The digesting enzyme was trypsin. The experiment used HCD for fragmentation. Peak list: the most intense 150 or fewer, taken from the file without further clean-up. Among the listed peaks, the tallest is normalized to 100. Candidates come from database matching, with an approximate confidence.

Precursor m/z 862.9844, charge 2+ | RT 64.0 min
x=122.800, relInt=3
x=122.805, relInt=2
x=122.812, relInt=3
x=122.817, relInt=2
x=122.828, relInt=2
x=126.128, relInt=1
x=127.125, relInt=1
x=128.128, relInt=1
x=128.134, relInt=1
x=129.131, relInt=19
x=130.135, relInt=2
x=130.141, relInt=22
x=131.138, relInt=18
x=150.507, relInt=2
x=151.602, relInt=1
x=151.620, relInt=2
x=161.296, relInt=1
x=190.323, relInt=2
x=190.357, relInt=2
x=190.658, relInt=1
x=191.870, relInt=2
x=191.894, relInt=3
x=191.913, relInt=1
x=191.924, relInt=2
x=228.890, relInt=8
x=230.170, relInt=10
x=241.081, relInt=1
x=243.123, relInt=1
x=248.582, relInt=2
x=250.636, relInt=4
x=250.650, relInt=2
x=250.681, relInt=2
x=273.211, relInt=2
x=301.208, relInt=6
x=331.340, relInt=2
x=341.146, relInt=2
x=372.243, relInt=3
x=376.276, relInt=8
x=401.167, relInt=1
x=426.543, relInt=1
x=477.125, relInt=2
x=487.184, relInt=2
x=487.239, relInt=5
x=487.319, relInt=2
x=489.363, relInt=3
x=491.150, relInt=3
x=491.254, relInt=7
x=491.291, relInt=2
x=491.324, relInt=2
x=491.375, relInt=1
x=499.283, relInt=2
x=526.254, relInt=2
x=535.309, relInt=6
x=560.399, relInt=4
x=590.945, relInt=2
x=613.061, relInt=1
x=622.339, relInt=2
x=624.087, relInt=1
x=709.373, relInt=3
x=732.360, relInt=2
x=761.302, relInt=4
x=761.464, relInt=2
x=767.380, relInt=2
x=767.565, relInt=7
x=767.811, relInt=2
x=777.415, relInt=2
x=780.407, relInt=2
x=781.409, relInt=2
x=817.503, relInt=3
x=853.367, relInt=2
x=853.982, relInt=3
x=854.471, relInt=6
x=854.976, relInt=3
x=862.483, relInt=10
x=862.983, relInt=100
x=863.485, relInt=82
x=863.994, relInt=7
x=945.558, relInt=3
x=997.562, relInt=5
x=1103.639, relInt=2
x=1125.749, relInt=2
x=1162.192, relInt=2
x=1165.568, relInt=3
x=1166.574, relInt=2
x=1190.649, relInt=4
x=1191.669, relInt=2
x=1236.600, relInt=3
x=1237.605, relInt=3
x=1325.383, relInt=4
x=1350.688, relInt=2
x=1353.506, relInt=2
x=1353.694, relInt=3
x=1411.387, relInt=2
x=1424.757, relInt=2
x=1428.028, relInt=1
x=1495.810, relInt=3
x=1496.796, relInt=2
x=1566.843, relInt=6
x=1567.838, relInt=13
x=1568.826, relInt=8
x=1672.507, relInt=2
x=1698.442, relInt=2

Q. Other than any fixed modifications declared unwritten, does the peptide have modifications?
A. Yes, namely a TMT 6/10/11-plex tag on the N-terminus and a TMT 6/10/11-plex tag on K12.

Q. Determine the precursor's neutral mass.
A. 1723.954 Da, the result of (m/z minus 1.00728) times 2.

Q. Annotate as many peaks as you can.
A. 126.128 [reporter ion], 127.125 [reporter ion], 128.128 [reporter ion], 128.134 [reporter ion], 129.131 [reporter ion], 130.135 [reporter ion], 130.141 [reporter ion], 131.138 [reporter ion], 230.170 [whole tag], 273.211 [a1], 301.208 [b1], 372.243 [b2], 376.276 [y1], 489.363 [y2], 535.309 [b3], 560.399 [y3], 622.339 [b4], 709.373 [b5], 780.407 [b6], 781.409 [b6 13C], 817.503 [y5], 853.982 [parent-18^2], 854.471 [parent-17^2], 854.976 [parent-17^2 13C], 862.983 [parent^2], 863.485 [parent^2 13C], 863.994 [parent^2 13C2], 945.558 [y6], 1103.639 [y8], 1165.568 [b9], 1166.574 [b9 13C], 1190.649 [y9], 1236.600 [b10], 1237.605 [b10 13C], 1424.757 [y11]

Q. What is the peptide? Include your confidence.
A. {"[+229.1629]-AAYSSAQQEALK[+229.1629]": "99%"}

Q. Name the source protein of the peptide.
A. Transcriptional regulator (BWR10_09655, A0A171J7H3), residues 2 to 13 (shared; other genes: 1).

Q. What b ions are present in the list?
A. b1, b2, b3, b4, b5, b6, b9 and b10.

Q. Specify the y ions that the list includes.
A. y1, y2, y3, y5, y6, y8, y9 and y11.